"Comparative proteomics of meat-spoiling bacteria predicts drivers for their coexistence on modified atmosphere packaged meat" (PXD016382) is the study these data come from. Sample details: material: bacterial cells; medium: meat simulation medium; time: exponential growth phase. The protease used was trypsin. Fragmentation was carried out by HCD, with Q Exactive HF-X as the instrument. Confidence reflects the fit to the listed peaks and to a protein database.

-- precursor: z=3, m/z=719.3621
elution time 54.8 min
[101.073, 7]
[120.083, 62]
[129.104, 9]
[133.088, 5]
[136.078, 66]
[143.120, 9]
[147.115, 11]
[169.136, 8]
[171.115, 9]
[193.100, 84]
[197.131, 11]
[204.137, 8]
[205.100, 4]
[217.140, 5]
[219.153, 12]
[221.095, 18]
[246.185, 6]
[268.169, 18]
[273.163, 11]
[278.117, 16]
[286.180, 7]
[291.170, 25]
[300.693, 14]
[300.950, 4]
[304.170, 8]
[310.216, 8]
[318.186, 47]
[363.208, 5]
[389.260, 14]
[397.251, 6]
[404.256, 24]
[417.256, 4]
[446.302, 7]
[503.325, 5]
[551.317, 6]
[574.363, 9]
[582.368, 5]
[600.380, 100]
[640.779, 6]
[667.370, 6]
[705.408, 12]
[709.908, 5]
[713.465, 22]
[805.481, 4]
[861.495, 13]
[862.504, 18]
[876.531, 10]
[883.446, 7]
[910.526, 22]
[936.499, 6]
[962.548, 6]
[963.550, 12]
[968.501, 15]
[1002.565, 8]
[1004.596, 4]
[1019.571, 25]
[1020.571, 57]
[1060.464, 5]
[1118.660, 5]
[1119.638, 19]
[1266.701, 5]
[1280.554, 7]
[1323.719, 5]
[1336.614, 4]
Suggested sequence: GYGIM(+15.99)NHTFDQYLPVLSGK (firm)
Calculated monoisotopic mass: 2155.0408 Da | Explained intensity: 59% | Bond coverage: 13 of 18 | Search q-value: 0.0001 | From protein: Large ribosomal subunit assembly factor BipA (typA, A0A2R8A0V0) | Position in protein: 465-483 | Neutral mass: 2155.064 Da | Order not shown by the fragments: G1-Y2, M5-T8, F9-D10
Peak annotations: {"147.115": "y1", "204.137": "y2", "291.170": "y3", "404.256": "y4", "503.325": "y5", "600.380": "y6", "300.693": "y6^2", "713.465": "y7", "876.531": "y8", "1004.596": "y9", "1266.701": "y11", "883.446": "y15^2", "968.501": "y17^2", "221.095": "b2", "278.117": "b3", "1280.554": "b11", "640.779": "b11^2", "129.104": "y1-H2O", "273.163": "y3-H2O", "582.368": "y6-H2O", "936.499": "y17-CH4SO^2", "193.100": "a2", "169.136": "int(PV-CO)", "197.131": "int(PV)", "310.216": "int(LPV)", "397.251": "int(PVLS)", "101.073": "imm Q", "120.083": "imm F", "136.078": "imm Y"}
Further peaks fit a co-eluting peptide: IGFVGTGVMGASIVK/2 at m/z 718.41, with b2 171.115, y2 246.185, b3 318.186, b4 417.256, y4 446.302, y6 574.363, y7 705.408, y9 861.495, y10 962.548, y11 1019.571